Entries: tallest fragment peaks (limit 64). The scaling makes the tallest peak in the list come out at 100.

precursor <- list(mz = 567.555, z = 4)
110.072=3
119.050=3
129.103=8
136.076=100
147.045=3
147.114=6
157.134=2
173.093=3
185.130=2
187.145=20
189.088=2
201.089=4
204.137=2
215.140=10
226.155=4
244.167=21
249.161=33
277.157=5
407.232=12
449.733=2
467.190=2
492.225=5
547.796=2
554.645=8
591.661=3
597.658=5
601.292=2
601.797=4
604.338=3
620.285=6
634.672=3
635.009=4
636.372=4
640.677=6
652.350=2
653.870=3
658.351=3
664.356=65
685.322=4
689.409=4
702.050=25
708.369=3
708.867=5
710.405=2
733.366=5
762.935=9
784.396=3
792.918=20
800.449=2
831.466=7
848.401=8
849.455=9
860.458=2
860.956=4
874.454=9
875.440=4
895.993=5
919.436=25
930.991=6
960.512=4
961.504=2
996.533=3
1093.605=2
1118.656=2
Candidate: YLAEEHFKRPVIVYDYPK
Confidence: high, 99%
Modified residues: none
Intensity explained: 65%
Bonds covered: 13 of 17
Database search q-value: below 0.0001
Source protein: Asparagine--tRNA ligase (asnS, A0A4P6HN73)
Protein positions: 340-357
Measured neutral mass: 2266.191 Da
Peaks accounted for:
imm(H) 110.072
y1-H2O 129.103
imm(Y) 136.076
y1 147.114
int(LA-CO) 157.134
int(AE-CO) 173.093
int(LA) 185.130
int(AE) 201.089
y2-H2O 226.155
y2 244.167
a2 249.161
b2 277.157
y3 407.232
int(AEEH) 467.190
y13^3 554.645
y14^3 597.658
y15^3 640.677
y16^3 664.356
y5 685.322
y11^2 689.409
y17^3 702.050
y12^2 762.935
y6 784.396
y13^2 831.466
y14^2 895.993
b15^2 930.991
y15^2 960.512
y9 1093.605

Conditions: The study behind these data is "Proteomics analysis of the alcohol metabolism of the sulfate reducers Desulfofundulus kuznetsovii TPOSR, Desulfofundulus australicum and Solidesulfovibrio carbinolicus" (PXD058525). Recorded for this sample: material: cells; genotype: wild type; treatment: electron donor: ethanol; dose: 20 mM; medium: sulfate basal medium with cobalt and vitamin B12; time: mid-exponential phase. Protease: trypsin. MS2 spectra: HCD, acquired on Orbitrap Exploris 480.